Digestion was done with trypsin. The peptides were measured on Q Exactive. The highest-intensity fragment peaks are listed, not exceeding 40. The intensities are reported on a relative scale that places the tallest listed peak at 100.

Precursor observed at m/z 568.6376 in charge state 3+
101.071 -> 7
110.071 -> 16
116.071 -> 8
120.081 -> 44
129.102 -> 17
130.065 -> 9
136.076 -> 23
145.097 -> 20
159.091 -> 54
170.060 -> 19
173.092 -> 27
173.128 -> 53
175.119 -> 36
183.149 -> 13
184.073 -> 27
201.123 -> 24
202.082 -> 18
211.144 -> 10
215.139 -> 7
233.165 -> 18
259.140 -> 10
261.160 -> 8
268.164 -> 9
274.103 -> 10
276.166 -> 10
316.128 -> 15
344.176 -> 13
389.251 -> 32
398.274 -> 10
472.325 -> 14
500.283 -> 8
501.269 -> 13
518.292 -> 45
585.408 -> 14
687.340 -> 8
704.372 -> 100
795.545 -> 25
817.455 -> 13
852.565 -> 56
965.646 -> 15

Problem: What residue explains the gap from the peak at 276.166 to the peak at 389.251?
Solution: The difference is 113.085, which corresponds to leucine or isoleucine (L/I), residue mass 113.084.

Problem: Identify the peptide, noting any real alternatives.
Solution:
1. SLSNVSADLIWEITR [secure]

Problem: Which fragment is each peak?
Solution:
  704.37 y5
  159.09 imm(W)
  173.13 a2
  518.29 y4
  175.12 y1
  389.25 y3
  184.07 SN-H2O internal
  201.12 b2
  202.08 SN internal
  316.13 WE internal
  501.27 b5
  817.46 y6
  344.18 y5-NH3++
  259.14 y2-NH3
  276.17 y2
  274.10 SAD internal
  687.34 y5-NH3
  500.28 y4-H2O
  215.14 IT internal

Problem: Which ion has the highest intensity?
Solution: m/z 704.372 corresponds to y5, i.e. the last 5 residues (WEITR), charge 1+.

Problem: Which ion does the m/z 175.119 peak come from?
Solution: That's y1 at m/z 175.119, in other words the last residue (R), charge 1+.